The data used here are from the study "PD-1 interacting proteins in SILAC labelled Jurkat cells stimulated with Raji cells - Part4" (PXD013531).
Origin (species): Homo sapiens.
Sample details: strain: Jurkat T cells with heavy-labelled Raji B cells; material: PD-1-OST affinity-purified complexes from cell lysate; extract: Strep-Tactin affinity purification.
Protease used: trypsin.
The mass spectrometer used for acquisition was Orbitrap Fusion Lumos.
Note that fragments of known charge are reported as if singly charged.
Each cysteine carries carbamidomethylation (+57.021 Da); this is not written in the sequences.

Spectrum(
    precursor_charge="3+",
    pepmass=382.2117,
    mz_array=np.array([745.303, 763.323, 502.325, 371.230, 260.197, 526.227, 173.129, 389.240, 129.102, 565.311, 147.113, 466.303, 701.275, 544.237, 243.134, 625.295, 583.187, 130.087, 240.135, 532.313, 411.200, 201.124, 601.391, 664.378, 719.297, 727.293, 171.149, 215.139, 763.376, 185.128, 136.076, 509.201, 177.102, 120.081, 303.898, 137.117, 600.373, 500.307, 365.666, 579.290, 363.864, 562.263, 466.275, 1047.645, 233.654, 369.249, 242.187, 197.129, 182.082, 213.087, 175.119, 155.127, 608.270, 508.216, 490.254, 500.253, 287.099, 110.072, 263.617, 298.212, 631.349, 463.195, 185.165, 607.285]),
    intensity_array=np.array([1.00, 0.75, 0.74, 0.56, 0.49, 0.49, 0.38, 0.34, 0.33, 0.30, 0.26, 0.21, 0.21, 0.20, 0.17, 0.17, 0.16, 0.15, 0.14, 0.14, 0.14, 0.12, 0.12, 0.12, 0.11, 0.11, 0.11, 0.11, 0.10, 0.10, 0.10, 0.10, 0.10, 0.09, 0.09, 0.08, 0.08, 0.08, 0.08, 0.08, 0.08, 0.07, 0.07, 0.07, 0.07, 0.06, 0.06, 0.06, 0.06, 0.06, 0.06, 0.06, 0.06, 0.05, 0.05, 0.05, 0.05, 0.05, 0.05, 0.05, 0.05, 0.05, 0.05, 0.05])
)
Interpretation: EKNGDVIELK, probability 0.99
Mods: none
Mass error: -0.2 ppm
Share of listed intensity explained: 41%
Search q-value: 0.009
Protein match: Tyrosine-protein phosphatase non-receptor type 11 (PTPN11, Q06124)
Protein positions: 90-99
Taxon: Homo sapiens
Residues whose order the peaks leave open: E1-D5
Peak labels:
| m/z | ion |
|---|---|
| 147.11 | y1+ |
| 260.20 | y2+ |
| 389.24 | y3+ |
| 502.33 | y4+ |
| 601.39 | y5+ |
| 544.24 | b5+ |
| 129.10 | y1-H2O+ |
| 130.09 | y1-NH3+ |
| 242.19 | y2-H2O+ |
| 371.23 | y3-H2O+ |
| 240.14 | b2-H2O+ |
| 411.20 | b4-H2O+ |
| 526.23 | b5-H2O+ |
| 263.62 | b5-H2O++ |
| 625.30 | b6-H2O+ |
| 287.10 | internal NGD |